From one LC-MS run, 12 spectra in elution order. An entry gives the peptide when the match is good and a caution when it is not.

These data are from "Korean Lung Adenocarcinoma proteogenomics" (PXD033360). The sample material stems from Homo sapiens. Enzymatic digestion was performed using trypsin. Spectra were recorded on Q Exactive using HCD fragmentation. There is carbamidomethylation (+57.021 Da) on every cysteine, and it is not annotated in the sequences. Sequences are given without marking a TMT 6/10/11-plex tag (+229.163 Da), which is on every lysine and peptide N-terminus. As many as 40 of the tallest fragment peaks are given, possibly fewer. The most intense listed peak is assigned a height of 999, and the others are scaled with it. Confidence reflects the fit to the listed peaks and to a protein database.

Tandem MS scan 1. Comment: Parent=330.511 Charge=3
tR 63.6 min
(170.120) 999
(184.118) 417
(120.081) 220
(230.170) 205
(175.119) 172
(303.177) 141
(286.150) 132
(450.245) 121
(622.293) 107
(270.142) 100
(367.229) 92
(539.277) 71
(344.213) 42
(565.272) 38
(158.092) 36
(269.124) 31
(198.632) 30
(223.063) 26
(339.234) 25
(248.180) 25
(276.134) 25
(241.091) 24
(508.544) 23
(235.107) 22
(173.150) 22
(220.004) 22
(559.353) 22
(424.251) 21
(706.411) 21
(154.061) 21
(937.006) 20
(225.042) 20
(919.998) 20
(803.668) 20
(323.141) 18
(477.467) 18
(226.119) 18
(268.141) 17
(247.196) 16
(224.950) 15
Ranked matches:
* HATGAM[Oxidation]R with an M+1 precursor, probability 85%
Fragment matches:
184.118,b1++
230.170,cleaved tag
175.119,y1
622.293,y6
367.229,b1
158.092,y1-NH3
339.234,a1
276.134,y5++

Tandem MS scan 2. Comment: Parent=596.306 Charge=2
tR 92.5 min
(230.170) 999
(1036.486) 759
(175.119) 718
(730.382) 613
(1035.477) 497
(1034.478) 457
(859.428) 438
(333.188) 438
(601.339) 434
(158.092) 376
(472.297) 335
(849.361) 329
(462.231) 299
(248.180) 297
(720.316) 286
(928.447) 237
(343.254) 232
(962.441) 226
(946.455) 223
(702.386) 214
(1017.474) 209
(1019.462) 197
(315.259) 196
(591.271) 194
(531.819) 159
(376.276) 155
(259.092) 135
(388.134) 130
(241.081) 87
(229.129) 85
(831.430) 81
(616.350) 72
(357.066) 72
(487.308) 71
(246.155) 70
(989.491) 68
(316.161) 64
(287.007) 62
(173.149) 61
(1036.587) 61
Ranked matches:
* LEEEESAR, probability 99%
Fragment matches:
230.170,cleaved tag
175.119,y1
730.382,b4
859.428,b5
333.188,y3
601.339,b3
158.092,y1-NH3
472.297,b2
849.361,y7
462.231,y4
720.316,y6
928.447,b6-H2O
343.254,b1
946.455,b6
702.386,a4
315.259,a1
591.271,y5
259.092,internal EE
388.134,internal EEE
241.081,internal EE-H2O
229.129,y2-NH3
831.430,a5
246.155,y2
316.161,y3-NH3

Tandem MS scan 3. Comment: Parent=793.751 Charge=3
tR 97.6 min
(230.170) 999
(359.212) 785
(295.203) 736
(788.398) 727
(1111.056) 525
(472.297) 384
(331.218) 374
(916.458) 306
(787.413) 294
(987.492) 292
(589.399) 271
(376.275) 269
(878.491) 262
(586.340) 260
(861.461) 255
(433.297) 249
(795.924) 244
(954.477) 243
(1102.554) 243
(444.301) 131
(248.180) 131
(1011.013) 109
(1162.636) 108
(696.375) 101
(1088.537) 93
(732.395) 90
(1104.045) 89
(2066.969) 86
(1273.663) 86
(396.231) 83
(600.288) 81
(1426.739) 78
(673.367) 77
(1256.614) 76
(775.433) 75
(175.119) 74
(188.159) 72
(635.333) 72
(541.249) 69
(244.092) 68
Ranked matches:
* EINSDQATQGNISSDRGK with an M+1 precursor, probability 99%
Fragment matches:
230.170,cleaved tag
359.212,b1
295.203,y3++
788.398,b5
472.297,b2
331.218,a1
916.458,b6
787.413,prec-H2O+++
987.492,b7
589.399,y3
376.275,y1
878.491,y6
586.340,b3
861.461,y6-NH3
433.297,y2
795.924,y13++
444.301,a2
1162.636,y9
696.375,y11++
1088.537,b8
1273.663,y10-NH3
396.231,y5++
673.367,b4
244.092,internal DQ

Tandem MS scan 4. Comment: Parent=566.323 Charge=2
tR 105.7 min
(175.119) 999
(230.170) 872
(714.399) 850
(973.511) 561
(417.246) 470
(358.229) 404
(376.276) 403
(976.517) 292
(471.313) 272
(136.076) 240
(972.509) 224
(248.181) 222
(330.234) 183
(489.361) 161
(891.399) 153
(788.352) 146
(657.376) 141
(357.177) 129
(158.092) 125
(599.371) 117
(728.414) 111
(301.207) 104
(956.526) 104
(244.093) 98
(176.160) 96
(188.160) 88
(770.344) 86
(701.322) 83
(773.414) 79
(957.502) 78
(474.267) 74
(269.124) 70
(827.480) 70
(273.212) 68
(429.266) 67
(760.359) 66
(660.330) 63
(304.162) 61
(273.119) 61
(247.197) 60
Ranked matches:
* QLQDIER with an M+1 precursor, probability 99%
Fragment matches:
175.119,y1
230.170,cleaved tag
714.399,b4
417.246,y3
358.229,b1
471.313,b2
330.234,a1
357.177,internal LQD
158.092,y1-NH3
599.371,b3
956.526,b6
244.093,internal QD
773.414,y6
827.480,b5
660.330,y5
304.162,y2

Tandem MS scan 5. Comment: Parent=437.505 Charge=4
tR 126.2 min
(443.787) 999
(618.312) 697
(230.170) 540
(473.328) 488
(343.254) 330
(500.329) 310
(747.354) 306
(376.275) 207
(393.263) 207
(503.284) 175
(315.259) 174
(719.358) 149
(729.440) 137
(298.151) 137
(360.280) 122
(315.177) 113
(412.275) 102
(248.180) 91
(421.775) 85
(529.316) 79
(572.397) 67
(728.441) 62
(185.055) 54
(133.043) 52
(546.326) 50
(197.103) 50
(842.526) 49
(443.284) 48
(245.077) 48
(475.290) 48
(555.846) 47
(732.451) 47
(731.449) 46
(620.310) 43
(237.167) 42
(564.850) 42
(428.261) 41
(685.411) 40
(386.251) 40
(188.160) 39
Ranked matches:
* ICDEITGRVPK with an M+1 precursor, probability 99%
Fragment matches:
443.787,y6++
618.312,b3
230.170,cleaved tag
473.328,y2
343.254,b1
500.329,y7++
747.354,b4
376.275,y1
393.263,y5++
503.284,b2
315.259,a1
719.358,a4
315.177,internal TGR
572.397,y3
133.043,immonium C(cam)
245.077,internal DE
475.290,a2
555.846,y8-H2O++
237.167,y2++
564.850,y8++
428.261,internal ITGR

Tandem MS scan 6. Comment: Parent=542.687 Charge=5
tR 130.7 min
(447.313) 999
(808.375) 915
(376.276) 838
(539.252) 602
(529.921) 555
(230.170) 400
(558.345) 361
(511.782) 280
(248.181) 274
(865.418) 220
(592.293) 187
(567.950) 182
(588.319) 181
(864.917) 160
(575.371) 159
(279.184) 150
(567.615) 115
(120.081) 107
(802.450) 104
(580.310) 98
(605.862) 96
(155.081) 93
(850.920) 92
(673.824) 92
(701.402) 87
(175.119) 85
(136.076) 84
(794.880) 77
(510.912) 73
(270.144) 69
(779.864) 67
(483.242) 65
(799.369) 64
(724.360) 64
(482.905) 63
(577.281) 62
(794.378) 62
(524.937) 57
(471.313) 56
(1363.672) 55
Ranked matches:
* GATELTHEDYM[Oxidation]EGILEVQAK with an M+1 precursor, probability 90%
Fragment matches:
447.313,y2
376.276,y1
230.170,cleaved tag
558.345,y3-NH3
592.293,b9++
588.319,b4
575.371,y3
802.450,b6
673.824,b10++
701.402,b5
136.076,immonium Y

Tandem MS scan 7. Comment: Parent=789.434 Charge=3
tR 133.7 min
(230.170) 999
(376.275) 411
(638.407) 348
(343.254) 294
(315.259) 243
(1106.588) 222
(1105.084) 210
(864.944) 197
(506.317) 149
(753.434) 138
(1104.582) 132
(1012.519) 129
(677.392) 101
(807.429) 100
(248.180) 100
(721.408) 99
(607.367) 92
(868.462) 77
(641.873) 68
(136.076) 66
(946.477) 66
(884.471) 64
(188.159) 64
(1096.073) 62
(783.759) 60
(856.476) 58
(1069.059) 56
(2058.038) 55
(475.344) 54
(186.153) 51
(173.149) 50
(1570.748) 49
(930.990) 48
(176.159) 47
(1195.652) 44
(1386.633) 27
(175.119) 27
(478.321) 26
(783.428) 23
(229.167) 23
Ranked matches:
* IYTNYEAGKDDYVK, probability 99%
Fragment matches:
230.170,cleaved tag
376.275,y1
638.407,y3
343.254,b1
315.259,a1
864.944,b11++
506.317,b2
753.434,y4
1012.519,y13++
677.392,y8++
807.429,b10++
721.408,b4
607.367,b3
868.462,y5
641.873,y7++
136.076,immonium Y
946.477,b12++
884.471,b5
783.759,prec-NH3+++
856.476,a5
475.344,y2
930.990,y12++
478.321,a2
783.428,prec-H2O+++

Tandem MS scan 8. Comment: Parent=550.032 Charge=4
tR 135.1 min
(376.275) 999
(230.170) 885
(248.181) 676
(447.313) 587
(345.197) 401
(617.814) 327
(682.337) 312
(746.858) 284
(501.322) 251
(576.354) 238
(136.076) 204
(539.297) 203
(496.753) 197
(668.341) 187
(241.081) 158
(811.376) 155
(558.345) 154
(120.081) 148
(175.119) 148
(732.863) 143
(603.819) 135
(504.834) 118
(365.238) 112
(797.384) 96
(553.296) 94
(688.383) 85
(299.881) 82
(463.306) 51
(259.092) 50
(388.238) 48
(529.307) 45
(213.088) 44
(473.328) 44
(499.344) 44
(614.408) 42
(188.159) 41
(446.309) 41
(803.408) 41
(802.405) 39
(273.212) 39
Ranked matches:
* N[Deamidated]SFREQLEEEEEAK, probability 98%
Fragment matches:
376.275,y1
230.170,cleaved tag
447.313,y2
345.197,b1
617.814,b8++
682.337,b9++
746.858,b10++
576.354,y3
496.753,b6++
241.081,internal EE-H2O
811.376,b11++
558.345,y3-H2O
120.081,immonium F
553.296,b7++
259.092,internal EE

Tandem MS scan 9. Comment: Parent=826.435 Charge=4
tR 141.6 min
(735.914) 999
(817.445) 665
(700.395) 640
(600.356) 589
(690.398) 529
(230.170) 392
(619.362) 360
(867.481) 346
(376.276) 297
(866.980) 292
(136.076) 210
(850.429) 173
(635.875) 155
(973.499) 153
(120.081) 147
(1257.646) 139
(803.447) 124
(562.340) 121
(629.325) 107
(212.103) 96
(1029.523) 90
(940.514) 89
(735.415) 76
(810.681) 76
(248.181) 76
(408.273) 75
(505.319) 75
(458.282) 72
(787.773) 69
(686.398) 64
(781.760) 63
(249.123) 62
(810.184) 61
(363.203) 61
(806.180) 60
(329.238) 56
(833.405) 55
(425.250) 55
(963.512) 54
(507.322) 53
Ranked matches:
* VEKPTADAEAYVFTPNM[Oxidation]ICAGGEK with an M+1 precursor, probability 80%
* VEKPTADAEAYVFTP[Oxidation]NMICAGGEK with an M+1 precursor, probability 20%
The fragments leave the site open.
Fragment matches for the first candidate:
735.914,b10++
817.445,b11++
700.395,b9++
600.356,b7++
690.398,y5
230.170,cleaved tag
619.362,y4
867.481,b12++ iso1
376.276,y1
866.980,b12++
136.076,immonium Y
850.429,y6
635.875,b8++
120.081,immonium F
1257.646,y10-CH4SO
562.340,y3
212.103,internal PN
940.514,b13++
408.273,b3++
505.319,y2
458.282,b2
249.123,internal FT
810.184,prec-CH4SO++++
329.238,b1
833.405,y6-NH3
963.512,y7
507.322,b5++

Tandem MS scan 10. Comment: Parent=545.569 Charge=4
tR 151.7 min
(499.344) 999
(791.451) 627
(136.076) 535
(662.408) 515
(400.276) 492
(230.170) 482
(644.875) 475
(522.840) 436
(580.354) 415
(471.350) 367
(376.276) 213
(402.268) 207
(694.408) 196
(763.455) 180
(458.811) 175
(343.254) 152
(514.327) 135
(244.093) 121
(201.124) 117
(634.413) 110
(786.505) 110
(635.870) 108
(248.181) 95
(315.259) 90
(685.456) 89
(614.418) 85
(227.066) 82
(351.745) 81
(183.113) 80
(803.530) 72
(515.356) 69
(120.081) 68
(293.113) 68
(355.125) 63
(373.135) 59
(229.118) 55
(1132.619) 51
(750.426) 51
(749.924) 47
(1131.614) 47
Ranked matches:
* LGVYEVEDQITAVRK with an M+1 precursor, probability 99%
Fragment matches:
499.344,b3
791.451,b5
136.076,immonium Y
662.408,b4
400.276,b2
230.170,cleaved tag
644.875,y9++
522.840,y7++
580.354,y8++
471.350,a3
376.276,y1
402.268,y5++
694.408,y10++
763.455,a5
458.811,y6++
343.254,b1
514.327,y7-NH3++
244.093,internal DQ
201.124,internal EV-CO
634.413,a4
786.505,y5-NH3
635.870,y9-H2O++
315.259,a1
685.456,y4-NH3
614.418,y3-NH3
351.745,y4++
803.530,y5
293.113,internal YE
355.125,internal EDQ-H2O
373.135,internal EDQ
229.118,internal EV
750.426,y11-H2O++ iso1
749.924,y11-H2O++

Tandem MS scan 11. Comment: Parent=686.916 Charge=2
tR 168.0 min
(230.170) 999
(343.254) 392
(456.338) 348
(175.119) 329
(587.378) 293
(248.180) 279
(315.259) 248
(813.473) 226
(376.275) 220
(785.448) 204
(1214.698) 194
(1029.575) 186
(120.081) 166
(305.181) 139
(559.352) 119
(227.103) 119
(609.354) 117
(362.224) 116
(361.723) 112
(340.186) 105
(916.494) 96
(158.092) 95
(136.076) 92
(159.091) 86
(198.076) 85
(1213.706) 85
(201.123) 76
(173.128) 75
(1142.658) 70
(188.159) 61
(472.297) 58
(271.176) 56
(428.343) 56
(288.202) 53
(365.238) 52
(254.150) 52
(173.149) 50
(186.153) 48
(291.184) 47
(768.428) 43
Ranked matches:
* ILMPELASLR with an M+1 precursor, probability 99%
Fragment matches:
230.170,cleaved tag
343.254,b1
456.338,b2
175.119,y1
587.378,b3
315.259,a1
813.473,b5
785.448,y7
1029.575,y9
559.352,y5
227.103,internal PE
340.186,internal PEL
916.494,y8
158.092,y1-NH3
201.123,internal SL
173.128,internal SL-CO
271.176,y2-NH3
428.343,a2
288.202,y2
768.428,y7-NH3

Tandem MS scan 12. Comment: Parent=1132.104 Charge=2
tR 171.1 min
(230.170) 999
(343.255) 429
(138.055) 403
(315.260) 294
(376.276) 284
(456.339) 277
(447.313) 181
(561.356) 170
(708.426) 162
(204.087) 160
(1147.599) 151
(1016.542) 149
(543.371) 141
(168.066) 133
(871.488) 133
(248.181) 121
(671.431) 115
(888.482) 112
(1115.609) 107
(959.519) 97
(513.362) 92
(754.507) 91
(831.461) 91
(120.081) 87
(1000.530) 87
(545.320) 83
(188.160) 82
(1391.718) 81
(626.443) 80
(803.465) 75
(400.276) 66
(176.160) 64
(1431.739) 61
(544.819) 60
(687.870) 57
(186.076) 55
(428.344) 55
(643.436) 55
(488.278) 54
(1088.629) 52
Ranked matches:
* ILSQCGAGVFEYFNAK with an M+1 precursor, probability 99%
Fragment matches:
230.170,cleaved tag
343.255,b1
315.260,a1
376.276,y1
456.339,b2
447.313,y2
561.356,y3
708.426,y4
1147.599,y7
1016.542,b8
543.371,b3
871.488,y5
671.431,b4
888.482,b6
1115.609,b9
959.519,b7
831.461,b5
120.081,immonium F
1000.530,y6
1391.718,b11
803.465,a5
1431.739,y11
687.870,y10++
428.344,a2
643.436,a4